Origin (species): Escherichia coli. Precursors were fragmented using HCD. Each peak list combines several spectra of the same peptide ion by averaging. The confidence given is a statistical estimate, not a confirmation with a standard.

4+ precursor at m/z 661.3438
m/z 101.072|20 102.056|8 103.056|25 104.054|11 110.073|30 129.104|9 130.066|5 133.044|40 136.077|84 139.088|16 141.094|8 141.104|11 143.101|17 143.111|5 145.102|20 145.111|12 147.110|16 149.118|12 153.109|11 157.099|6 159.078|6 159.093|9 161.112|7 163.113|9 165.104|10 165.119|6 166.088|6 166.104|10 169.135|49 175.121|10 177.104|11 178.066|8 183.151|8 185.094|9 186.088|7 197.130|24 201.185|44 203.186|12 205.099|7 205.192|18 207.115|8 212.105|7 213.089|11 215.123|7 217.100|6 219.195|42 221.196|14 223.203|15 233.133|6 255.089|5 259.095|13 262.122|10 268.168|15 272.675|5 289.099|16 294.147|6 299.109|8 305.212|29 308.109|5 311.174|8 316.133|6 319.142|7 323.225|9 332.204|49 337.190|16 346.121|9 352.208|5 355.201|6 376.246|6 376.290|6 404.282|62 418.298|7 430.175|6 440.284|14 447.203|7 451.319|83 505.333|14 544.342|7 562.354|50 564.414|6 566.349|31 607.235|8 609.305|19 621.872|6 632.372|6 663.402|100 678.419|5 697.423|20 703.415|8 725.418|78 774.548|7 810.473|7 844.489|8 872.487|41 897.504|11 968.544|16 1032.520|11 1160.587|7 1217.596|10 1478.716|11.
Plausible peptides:
  [iTRAQ8plex]-VTGYFC[Carbamidomethyl]QGFNPVASFPDK[iTRAQ8plex] - very high, 99%
PTMs: an iTRAQ 8-plex tag on the N-terminus, carbamidomethylation on C6 and an iTRAQ 8-plex tag on K18; Species: Escherichia coli; Order not fixed by the main ion series: F9-N10, P11-V12
Peak annotations: immonium Q 101.07 | immonium C(cam) 133.04 | immonium Y 136.08 | int(TG) 159.08 | int(PV-CO) 169.14 | int(GF-CO) 177.10 | int(PD-CO) 185.09 | int(QG) 186.09 | int(PV) 197.13 | int(GF) 205.10 | int(NP) 212.11 | int(PD) 213.09 | int(FN) 262.12 | int(PVA) 268.17 | int(C[Carbamidomethyl]Q) 289.10 | whole tag 305.21 | int(FC[Carbamidomethyl]) 308.11 | int(NPV) 311.17 | int(GFN) 319.14 | y3++ 332.20 | int(C[Carbamidomethyl]QG) 346.12 | int(PVAS) 355.20 | a1 376.29 | b1 404.28 | int(QGFN) 447.20 | y1 451.32 | b2 505.33 | b3-H2O 544.34 | b3 562.35 | y2 566.35 | y3 663.40 | a4 697.42 | b4 725.42 | y4 810.47 | a5 844.49 | b5 872.49 | y5 897.50 | y6 968.54 | b6 1032.52 | b7 1160.59 | b8 1217.60 | b10 1478.72